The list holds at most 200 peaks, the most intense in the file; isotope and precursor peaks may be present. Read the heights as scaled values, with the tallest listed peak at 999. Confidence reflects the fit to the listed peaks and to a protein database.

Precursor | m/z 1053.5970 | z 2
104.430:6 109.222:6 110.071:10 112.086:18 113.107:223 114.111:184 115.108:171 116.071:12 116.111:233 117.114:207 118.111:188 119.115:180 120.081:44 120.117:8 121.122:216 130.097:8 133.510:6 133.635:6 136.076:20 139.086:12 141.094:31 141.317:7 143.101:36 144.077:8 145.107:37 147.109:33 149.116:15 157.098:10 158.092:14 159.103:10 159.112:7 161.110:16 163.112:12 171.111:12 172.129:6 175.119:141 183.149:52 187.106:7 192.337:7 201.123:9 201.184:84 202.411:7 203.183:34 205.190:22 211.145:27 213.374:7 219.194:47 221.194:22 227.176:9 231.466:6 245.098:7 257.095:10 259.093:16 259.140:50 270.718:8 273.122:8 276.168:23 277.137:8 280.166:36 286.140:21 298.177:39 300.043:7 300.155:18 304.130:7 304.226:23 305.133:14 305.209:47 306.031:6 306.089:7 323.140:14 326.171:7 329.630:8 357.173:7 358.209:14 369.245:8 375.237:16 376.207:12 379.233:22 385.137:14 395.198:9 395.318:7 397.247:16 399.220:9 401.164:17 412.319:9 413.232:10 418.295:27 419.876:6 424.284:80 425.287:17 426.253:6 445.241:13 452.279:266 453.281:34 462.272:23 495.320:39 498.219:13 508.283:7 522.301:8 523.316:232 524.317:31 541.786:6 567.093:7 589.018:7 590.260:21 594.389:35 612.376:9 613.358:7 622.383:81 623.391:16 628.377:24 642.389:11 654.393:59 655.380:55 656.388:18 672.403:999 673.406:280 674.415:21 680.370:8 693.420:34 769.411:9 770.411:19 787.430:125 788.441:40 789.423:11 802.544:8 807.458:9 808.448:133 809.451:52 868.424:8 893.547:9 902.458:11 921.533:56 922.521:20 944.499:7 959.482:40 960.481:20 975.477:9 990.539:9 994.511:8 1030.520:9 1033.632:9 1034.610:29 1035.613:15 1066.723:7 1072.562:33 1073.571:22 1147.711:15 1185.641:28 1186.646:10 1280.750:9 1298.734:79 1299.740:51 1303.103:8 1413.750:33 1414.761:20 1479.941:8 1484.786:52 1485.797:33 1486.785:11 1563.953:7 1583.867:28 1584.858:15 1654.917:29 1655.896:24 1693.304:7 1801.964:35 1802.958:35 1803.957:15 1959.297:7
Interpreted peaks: 175.12 [y1 +R]; 276.17 [y2 +T]; 375.24 [y3 +V]; 462.27 [y4 +S]; 672.40 [y6 +PI]; 787.43 [y7 +D]; 902.46 [y8 +D]; 959.48 [y9 +G]; 1072.56 [y10 +L]; 1185.64 [y11 +L]; 1298.73 [y12 +L]; 1413.75 [y13 +D]; 1484.79 [y14 +A]; 1583.87 [y15 +V]; 1654.92 [y16 +A]; 452.28 [b1 +(itraq8)-F]; 523.32 [b2 +A]; 622.38 [b3 +V]; 693.42 [b4 +A]; 808.45 [b5 +D]; 921.53 [b6 +L]; 1034.61 [b7 +L]; 1147.71 [b8 +L]; 158.09 [y1-NH3]; 259.14 [y2-NH3]; 358.21 [y3-NH3]; 445.24 [y4-NH3]; 654.39 [y6-H2O]; 655.38 [y6-NH3]; 769.41 [y7-H2O]; 770.41 [y7-NH3]; 424.28 [a1]; 495.32 [a2]; 594.39 [a3]; 159.11 [internal SV-CO]; 171.11 [internal AV]; 183.15 [internal PI-CO]; 187.11 [internal SV]; 201.12 [internal IS]; 211.15 [internal PI]; 227.18 [internal LL]; 280.17 [internal PIS-H2O]; 286.14 [internal VAD]; 298.18 [internal PIS]; 300.16 [internal ADL]; 326.17 [internal DPI]; 385.14 [internal GDDP]; 397.25 [internal PISV]; 399.22 [internal VADL]; 401.16 [internal LGDD]; 112.09 [imm(R-NH3)]; 113.11 [reporter]; 114.11 [reporter]; 115.11 [reporter]; 116.11 [reporter]; 117.11 [reporter]; 118.11 [reporter]; 119.12 [reporter]; 120.12 [reporter]; 121.12 [reporter]; 425.29 [a1 iso1]; 453.28 [b1 iso1]; 524.32 [b2 iso1]; 623.39 [b3 iso1]; 656.39 [y6-NH3 iso1]; 673.41 [y6 iso1]; 674.42 [y6 iso2]; 809.45 [b5 iso1]; 960.48 [y9 iso1]; 1035.61 [b7 iso1]; 1073.57 [y10 iso1]; 1186.65 [y11 iso1]; 1299.74 [y12 iso1]; 1414.76 [y13 iso1]; 1485.80 [y14 iso1]; 1584.86 [y15 iso1]
What it could be:
1) (itraq8)-FAVADLLLGDDPISVTR - 99%
PTMs: an iTRAQ 8-plex tag on the N-terminus | Monoisotopic mass: 2105.1675 Da | Protein match: Uncharacterized protein (PTTT1_LOCUS55062, A0A8J9X9L0) | Position in protein: 274-290 | Organism: Phaeodactylum tricornutum | Residues whose order the peaks leave open: P12-I13

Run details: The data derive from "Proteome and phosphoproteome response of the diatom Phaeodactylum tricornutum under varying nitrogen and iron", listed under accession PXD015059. Sampled organism(s): Phaeodactylum tricornutum. Sample conditions: material: cells. Cleaved with trypsin. What were the spectra measured on? LTQ Orbitrap Velos.